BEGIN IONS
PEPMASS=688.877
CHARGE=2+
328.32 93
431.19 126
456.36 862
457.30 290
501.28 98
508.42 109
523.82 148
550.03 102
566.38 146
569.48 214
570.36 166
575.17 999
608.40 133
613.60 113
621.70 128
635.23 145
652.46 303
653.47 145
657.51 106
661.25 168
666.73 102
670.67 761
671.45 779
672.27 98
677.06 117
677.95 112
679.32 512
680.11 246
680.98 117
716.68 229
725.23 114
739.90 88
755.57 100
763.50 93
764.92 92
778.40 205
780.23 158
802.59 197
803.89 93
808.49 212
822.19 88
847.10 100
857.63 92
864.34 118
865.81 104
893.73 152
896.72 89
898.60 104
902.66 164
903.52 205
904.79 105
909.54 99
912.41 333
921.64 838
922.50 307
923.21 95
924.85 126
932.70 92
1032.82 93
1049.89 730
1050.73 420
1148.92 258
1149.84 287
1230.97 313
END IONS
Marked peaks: 456.36 [y4] | 569.48 [y5 +I] | 716.68 [y6 +F] | 1049.89 [y8 +DW(diox)] | 1148.92 [y9 +V] | 575.17 [y9^2] | 328.32 [b3 +DLV] | 808.49 [b6 +DW(diox)F] | 921.64 [b7 +I] | 1230.97 [b10 +PLV] | 903.52 [b7-H2O] | 457.30 [y4 isotope] | 922.50 [b7 isotope] | 1050.73 [y8 isotope]
Matches: {"DLVDW(diox)FIPLVK": "65%"}
Observed mass: 1375.739 Da

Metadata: The sample comes from Selaginella moellendorffii. Conditions of this sample: run type: fraction series; material: green tissue; extract: native protein extract, size exclusion chromatography; fraction: SEC fraction 12. The proteins were cleaved with trypsin. Spectra were acquired on Orbitrap Fusion Lumos. Low-resolution MS/MS; allow 0.5 m/z on fragment masses.